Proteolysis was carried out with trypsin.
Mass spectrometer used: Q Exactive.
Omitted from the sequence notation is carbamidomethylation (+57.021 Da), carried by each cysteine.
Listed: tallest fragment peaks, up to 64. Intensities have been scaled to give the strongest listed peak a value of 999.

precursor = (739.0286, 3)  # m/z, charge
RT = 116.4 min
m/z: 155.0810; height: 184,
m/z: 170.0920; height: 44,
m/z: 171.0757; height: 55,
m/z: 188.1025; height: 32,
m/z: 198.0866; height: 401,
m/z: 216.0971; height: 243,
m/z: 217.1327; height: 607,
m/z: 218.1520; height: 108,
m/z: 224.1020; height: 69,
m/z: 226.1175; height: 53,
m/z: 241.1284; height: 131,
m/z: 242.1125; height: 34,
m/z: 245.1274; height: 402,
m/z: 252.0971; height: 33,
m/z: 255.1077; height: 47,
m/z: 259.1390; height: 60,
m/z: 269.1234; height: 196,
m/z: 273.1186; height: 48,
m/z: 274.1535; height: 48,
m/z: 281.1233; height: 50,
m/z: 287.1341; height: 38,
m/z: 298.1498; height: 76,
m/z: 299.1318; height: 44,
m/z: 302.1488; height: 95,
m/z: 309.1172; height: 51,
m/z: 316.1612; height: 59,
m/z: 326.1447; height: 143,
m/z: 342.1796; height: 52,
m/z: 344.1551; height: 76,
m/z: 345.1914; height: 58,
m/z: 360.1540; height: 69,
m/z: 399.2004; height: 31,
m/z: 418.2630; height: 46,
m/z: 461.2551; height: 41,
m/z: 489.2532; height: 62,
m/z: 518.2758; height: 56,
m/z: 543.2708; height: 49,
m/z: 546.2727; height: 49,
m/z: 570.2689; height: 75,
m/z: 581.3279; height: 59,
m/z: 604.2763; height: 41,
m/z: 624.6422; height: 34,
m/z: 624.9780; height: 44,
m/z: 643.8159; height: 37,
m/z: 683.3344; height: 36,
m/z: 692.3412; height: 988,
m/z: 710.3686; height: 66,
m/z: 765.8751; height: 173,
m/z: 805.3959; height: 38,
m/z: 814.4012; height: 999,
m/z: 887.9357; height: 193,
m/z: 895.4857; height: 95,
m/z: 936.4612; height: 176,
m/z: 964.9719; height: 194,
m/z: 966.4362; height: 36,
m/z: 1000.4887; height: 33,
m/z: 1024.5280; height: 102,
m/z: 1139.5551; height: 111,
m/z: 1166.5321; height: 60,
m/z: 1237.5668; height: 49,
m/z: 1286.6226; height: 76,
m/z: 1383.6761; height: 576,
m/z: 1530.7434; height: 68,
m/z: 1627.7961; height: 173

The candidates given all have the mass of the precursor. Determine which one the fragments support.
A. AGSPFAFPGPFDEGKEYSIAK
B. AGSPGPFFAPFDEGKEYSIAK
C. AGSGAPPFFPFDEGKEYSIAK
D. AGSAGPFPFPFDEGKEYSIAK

Choice D, AGSAGPFPFPFDEGKEYSIAK.

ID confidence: very high, 99%
Fragment assignments:
y14(2+)	814.40
y12(2+)	692.34
int. PF-CO	217.13
y12	1383.68
int. PF	245.13
b3-H2O	198.09
b3	216.10
b4-H2O	269.12
y17(2+)	964.97
y15(2+)	887.94
int. GP	155.08
y16(2+)	936.46
y14	1627.80
y13(2+)	765.88
b5-H2O	326.14
y10	1139.56
y2	218.15
y9	1024.53
int. GPF	302.15
y8	895.49
b5	344.16
y11	1286.62
b7-H2O	570.27
int. PFD	360.15
y13	1530.74
y6	710.37
a4	259.14
a5	316.16
y5	581.33
int. AGP	226.12
int. PFP	342.18
int. GSAG	273.12
y4	418.26
int. PFPFD	604.28
b4	287.13
y14-H2O(2+)	805.40
y11(2+)	643.82
y12-H2O(2+)	683.33
y18(2+)	1000.49
a3	188.10
int. GPFP	399.20